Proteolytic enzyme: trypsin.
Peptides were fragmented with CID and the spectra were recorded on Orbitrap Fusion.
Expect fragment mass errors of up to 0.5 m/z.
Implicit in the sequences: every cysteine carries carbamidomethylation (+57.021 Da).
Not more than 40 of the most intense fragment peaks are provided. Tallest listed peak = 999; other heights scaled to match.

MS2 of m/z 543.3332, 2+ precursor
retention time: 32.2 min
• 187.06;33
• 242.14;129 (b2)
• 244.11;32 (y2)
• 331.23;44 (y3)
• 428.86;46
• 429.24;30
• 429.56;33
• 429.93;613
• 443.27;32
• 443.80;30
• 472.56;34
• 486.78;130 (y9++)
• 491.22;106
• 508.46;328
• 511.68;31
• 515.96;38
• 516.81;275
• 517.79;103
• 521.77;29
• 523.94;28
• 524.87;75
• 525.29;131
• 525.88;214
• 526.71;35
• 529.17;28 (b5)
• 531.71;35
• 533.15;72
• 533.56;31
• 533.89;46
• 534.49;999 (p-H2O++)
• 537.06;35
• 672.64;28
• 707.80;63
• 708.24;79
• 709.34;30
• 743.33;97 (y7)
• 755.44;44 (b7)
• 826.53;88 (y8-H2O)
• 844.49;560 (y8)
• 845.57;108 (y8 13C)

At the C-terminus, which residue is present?
The residue is lysine (K).

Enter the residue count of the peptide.
Number of residues: 10.

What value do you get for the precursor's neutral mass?
1084.652 Da, the result of (m/z minus 1.00728) times 2.

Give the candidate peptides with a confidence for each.
LKTGEILSPK
Match confidence: confident, 99%

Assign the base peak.
That peak, m/z 534.49, is p-H2O++: the whole peptide after loss of water.

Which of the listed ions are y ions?
y2, y3, y7, y8 and y9.

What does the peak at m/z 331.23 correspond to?
m/z 331.23, ion y3, the last 3 residues (SPK), charge 1+.